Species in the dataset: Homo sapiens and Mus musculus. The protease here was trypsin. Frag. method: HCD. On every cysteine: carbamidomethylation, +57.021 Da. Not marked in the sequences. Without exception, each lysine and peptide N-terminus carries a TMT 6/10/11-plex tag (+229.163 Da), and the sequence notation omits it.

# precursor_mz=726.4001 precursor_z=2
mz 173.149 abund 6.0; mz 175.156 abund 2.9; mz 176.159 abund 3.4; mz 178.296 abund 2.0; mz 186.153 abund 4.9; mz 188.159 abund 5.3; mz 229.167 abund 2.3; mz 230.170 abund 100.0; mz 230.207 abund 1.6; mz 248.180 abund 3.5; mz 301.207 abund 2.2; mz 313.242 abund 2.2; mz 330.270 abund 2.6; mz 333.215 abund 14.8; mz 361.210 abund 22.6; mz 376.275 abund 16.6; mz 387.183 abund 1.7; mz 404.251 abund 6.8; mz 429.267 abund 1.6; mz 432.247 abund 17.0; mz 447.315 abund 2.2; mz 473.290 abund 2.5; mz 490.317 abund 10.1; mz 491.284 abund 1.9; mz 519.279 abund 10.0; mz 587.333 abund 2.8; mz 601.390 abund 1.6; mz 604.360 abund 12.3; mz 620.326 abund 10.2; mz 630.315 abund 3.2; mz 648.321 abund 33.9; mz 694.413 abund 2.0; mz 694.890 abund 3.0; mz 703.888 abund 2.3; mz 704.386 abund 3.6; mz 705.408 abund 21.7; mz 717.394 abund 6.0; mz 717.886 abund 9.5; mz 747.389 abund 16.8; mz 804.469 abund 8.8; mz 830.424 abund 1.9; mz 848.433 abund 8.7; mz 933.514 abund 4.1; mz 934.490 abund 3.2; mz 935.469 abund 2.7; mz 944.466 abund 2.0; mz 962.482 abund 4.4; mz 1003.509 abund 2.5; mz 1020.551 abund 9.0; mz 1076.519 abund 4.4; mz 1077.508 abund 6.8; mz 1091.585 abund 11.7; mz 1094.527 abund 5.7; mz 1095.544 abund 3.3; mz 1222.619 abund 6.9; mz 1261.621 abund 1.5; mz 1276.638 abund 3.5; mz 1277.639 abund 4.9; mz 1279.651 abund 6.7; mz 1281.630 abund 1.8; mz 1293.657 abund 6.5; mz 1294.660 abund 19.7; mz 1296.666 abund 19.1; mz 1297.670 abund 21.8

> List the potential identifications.
1. MASEVTNNK (confident)

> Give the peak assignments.
whole tag (230.17) | a1 (333.22) | b1 (361.21) | y1 (376.28) | a2 (404.25) | b2 (432.25) | y2-NH3 (473.29) | y2 (490.32) | a3 (491.28) | b3 (519.28) | y3-NH3 (587.33) | y3 (604.36) | a4 (620.33) | b4-H2O (630.32) | b4 (648.32) | y4 (705.41) | p-H2O^2 (717.39) | p-NH3^2 (717.89) | b5 (747.39) | y5 (804.47) | b6-H2O (830.42) | b6 (848.43) | y6 (933.51) | a7 (934.49) | b7-H2O (944.47) | b7 (962.48) | y7 (1020.55) | b8 (1076.52) | y8 (1091.59)

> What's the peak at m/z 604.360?
The peak at m/z 604.360 is the ion y3, which here means the last 3 residues (NNK), charge 1+.

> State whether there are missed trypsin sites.
No missed sites.

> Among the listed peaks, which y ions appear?
y1, y2, y3, y4, y5, y6, y7 and y8.